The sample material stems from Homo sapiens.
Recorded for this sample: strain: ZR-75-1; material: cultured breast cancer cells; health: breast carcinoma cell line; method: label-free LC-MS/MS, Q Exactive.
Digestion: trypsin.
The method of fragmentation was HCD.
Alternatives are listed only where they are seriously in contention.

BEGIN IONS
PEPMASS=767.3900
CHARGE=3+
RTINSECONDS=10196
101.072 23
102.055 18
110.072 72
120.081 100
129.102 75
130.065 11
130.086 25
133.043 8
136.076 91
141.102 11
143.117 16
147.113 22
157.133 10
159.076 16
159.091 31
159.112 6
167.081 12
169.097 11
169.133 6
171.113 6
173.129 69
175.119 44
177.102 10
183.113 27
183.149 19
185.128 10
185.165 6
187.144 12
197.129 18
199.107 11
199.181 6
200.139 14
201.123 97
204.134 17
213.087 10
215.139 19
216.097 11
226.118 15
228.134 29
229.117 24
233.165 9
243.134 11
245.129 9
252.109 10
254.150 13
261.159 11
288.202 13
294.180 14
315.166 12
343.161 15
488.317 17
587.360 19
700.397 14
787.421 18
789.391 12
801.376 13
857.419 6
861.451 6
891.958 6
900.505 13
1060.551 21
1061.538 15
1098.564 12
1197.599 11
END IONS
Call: SLASLNLSGC[Carbamidomethyl]VHC[Carbamidomethyl]LSPDSLLR at M+1, very likely, 90%
Modifications: carbamidomethylation on C10 and carbamidomethylation on C13; Elemental formula: C96H163N29O32S2; Calculated mass: 2298.1460 Da; Intensity explained: 34%; Cleavages seen: 10 of 20; Protein: F-box/LRR-repeat protein 18 (FBXL18, Q96ME1); Residues: 344-364; Species: Homo sapiens; Observed mass: 2299.148 Da (M+1 peak); Order not fixed by the main ion series: S1-L2, A3-N6, L7-V11, P16-D17, S18-L19
Identified fragments:
y1 175.12
y2 288.20
y4 488.32
y6 700.40
y7 787.42
y8 900.51
y9 1060.55
y10 1197.60
y15++ 857.42
b2 201.12
b2-H2O 183.11
b3-H2O 254.15
a2 173.13
internal-SLN 315.17
immonium H 110.07
immonium C(cam) 133.04